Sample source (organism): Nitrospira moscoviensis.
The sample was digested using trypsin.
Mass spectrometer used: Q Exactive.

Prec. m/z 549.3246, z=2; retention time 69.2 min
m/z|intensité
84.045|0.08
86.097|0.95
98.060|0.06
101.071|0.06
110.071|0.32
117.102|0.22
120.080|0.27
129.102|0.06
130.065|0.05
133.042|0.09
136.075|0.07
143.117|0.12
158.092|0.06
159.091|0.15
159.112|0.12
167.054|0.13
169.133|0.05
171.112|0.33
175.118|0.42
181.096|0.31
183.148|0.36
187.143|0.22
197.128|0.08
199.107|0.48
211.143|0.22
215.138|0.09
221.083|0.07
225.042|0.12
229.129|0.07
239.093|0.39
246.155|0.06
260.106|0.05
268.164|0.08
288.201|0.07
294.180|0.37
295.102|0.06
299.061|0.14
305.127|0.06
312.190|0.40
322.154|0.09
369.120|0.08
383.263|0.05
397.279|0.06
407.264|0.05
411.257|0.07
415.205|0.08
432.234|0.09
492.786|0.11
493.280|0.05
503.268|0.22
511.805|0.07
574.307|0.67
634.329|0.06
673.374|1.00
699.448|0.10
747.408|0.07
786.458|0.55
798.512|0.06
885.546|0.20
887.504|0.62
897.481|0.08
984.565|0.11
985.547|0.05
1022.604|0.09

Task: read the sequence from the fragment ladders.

The neutral mass of the precursor (m/z 549.3246, 2+) is 1096.635 Da.

y ions in order from the C-terminus, measured from water plus a proton (19.018):
y1 175.118: +156.100 = R
y2 246.155: +71.037 = A
y3 432.234: +186.079 = W
y4 503.268: +71.034 = A
y5 574.307: +71.039 = A
y6 673.374: +99.067 = V
y7 786.458: +113.084 = L/I
y8 887.504: +101.046 = T
y9 984.565: +97.061 = P
MH+ - last y ion: 113.08 = L/I

With a proton (1.007) as the starting point, the b ladder from the N-terminus reads:
b2 211.143: +210.136 = perhaps L/I + P (order unknown)
b3 312.190: +101.047 = T

The assignment is LPTIVAAWAR, and calculation gives its mass as 1096.639 Da. These steps cannot tell L from I.

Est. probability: 0.99
What each peak is: 175.118 [y1 +R], 246.155 [y2 +A], 432.234 [y3 +W], 503.268 [y4 +A], 574.307 [y5 +A], 673.374 [y6 +V], 786.458 [y7 +I], 887.504 [y8 +T], 984.565 [y9 +P], 492.786 [y9^2], 211.143 [b2 +LP], 312.190 [b3 +T], 158.092 [y1-NH3], 229.129 [y2-NH3], 415.205 [y3-NH3], 294.180 [b3-H2O], 407.264 [b4-H2O], 183.148 [a2], 143.117 [int. VA-CO], 171.112 [int. VA], 181.096 [int. PT-H2O], 187.143 [int. TI-CO], 197.128 [int. TI-H2O], 199.107 [int. PT], 215.138 [int. TI], 411.257 [int. PTIV], 86.097 [immonium L/I], 159.091 [immonium W]